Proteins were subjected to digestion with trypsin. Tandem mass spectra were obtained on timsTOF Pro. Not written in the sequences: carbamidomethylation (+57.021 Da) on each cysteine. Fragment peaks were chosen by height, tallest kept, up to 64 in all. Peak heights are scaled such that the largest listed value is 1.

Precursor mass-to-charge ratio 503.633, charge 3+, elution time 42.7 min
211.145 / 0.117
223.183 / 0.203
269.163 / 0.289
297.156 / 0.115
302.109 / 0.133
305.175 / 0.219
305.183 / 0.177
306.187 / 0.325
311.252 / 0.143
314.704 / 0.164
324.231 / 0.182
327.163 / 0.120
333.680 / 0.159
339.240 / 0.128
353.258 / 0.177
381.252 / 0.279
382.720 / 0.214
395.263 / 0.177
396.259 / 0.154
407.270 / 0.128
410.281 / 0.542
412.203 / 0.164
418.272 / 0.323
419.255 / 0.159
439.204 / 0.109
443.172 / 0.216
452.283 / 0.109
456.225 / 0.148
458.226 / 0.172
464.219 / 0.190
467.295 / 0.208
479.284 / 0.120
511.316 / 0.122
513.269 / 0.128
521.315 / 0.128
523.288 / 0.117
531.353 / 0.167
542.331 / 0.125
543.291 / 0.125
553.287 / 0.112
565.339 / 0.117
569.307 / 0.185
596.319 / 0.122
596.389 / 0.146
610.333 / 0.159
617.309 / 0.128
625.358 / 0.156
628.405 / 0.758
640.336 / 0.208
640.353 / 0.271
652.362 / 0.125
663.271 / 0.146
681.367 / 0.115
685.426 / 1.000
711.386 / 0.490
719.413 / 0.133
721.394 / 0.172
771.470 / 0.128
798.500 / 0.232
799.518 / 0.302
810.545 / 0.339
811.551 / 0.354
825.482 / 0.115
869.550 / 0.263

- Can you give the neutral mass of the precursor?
  Using (m/z − 1.00728) × 3, the mass is 1507.877 Da.

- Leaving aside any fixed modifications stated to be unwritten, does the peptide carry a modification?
  No modifications to list.

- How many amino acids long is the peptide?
  14 residues.

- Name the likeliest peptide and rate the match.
  DWKPLALGPLIASK (99%)

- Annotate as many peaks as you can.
  305.183 y3, 418.272 y4, 531.353 y5, 628.405 y6, 314.704 y6 2+, 685.426 y7, 869.550 y9, 640.353 b5, 711.386 b6, 412.203 b3-H2O, 324.231 int(PLI), 339.240 int(KPL), 381.252 int(LGPL), 410.281 int(KPLA)

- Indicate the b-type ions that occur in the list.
  b5 and b6.

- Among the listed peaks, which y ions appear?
  y3, y4, y5, y6, y7 and y9.

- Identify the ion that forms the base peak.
  The signal at m/z 685.426 corresponds to y7, namely the last 7 residues (GPLIASK), charge 1+.